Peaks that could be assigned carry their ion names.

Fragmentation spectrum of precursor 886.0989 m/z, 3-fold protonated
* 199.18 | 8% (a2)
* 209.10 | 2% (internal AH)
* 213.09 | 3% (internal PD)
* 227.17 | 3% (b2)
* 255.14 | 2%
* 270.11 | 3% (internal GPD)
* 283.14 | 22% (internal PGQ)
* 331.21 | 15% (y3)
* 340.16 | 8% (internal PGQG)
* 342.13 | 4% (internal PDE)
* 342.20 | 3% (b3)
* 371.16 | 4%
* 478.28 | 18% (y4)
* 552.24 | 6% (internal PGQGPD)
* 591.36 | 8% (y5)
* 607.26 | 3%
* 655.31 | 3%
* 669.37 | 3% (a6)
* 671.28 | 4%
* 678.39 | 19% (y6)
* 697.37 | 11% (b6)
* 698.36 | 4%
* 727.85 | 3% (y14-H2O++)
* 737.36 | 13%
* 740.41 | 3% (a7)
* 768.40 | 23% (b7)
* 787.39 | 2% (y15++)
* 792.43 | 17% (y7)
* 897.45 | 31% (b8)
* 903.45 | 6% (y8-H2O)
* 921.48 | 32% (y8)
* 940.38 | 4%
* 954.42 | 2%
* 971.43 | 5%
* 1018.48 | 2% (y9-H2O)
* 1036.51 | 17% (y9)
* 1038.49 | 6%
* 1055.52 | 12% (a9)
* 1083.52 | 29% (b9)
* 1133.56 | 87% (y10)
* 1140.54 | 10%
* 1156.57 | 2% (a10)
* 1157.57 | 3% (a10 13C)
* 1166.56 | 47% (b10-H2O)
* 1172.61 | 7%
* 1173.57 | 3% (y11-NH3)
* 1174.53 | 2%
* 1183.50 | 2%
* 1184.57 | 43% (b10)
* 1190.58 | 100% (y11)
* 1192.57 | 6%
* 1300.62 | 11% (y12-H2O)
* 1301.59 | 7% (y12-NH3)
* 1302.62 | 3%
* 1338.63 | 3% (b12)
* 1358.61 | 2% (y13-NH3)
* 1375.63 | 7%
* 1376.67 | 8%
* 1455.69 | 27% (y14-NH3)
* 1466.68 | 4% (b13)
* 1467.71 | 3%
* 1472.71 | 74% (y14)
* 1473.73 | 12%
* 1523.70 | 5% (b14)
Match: LIDFAHAEWTPGQGPDENSLFGVR, probability 99%
Molecular formula: C120H174N32O37; Calculated monoisotopic mass: 2655.2718 Da; Precursor error: +1.2 ppm; Source protein: Kinase (SMACR_01035, A0A8S8ZUU4); Protein's organism: Sordaria macrospora; Stretches of unproven order: F4-H6, P11-G12, G22-R24

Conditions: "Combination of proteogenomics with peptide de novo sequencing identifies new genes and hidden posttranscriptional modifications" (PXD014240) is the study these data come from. The sample is from Sordaria macrospora. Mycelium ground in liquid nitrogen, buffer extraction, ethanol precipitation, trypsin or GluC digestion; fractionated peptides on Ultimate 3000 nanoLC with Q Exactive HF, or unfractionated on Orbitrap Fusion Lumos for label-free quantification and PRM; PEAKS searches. Recorded for this sample: strain: R19027 (wild type); genotype: wild type; genome: PRJNA391581; material: mycelium; time: 7 days; medium: BMM liquid medium; method: trypsin digestion, pH 8. The peptides result from digestion with trypsin.